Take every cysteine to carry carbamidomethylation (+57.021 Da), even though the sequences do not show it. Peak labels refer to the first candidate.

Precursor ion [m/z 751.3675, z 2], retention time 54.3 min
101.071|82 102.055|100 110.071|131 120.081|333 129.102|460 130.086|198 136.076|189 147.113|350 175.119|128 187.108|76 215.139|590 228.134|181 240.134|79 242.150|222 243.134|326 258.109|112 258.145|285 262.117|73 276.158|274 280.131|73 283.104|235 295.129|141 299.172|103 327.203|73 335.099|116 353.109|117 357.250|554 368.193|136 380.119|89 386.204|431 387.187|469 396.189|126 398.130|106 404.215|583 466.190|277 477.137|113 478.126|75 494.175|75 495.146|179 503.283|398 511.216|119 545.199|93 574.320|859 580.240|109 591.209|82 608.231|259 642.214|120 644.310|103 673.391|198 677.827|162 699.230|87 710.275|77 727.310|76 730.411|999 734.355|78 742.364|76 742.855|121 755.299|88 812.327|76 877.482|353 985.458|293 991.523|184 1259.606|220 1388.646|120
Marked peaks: y7 = 730.411; y5 = 574.320; a2 = 215.139; y3 = 404.215; y3-NH3 = 387.187; y1-H2O = 129.102; y3-H2O = 386.204; y4 = 503.283; y8 = 877.482; y1 = 147.113; Imm-F = 120.081; b2 = 243.134; y2-H2O = 258.145; y2 = 276.158; b6-NH3 = 608.231; y12 = 1259.606; y1-NH3 = 130.086; y6 = 673.391; y9 = 991.523; internal-VQ = 228.134; prec-NH3^2 = 742.855; y13 = 1388.646; b5 = 511.216; internal-QE = 258.109; internal-ED(-18.01)GN = 398.130; internal-AVQ = 299.172; Imm-E = 102.055; b7-NH3 = 755.299; Imm-Q = 101.071; b8-NH3 = 812.327; prec-H2O^2 = 742.364; internal-GVAV = 327.203; internal-NF = 262.117
Suggested sequence: IED(-18.01)GNNFGVAVQEK
Estimated probability: 85%
Close rivals: none
Calculated mass: 1500.7209 Da
Matched intensity: 68%
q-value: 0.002
Order not fixed by the main ion series: D3-N5

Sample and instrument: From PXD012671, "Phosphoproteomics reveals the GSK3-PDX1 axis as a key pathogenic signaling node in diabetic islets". Species in the dataset: Homo sapiens and Mus musculus. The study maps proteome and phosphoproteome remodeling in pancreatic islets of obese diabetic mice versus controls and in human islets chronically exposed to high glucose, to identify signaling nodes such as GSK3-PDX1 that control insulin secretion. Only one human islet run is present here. Recorded for this sample: material: pancreatic islets. The proteins had been digested by trypsin. Fragmentation: HCD; instrument: Q Exactive.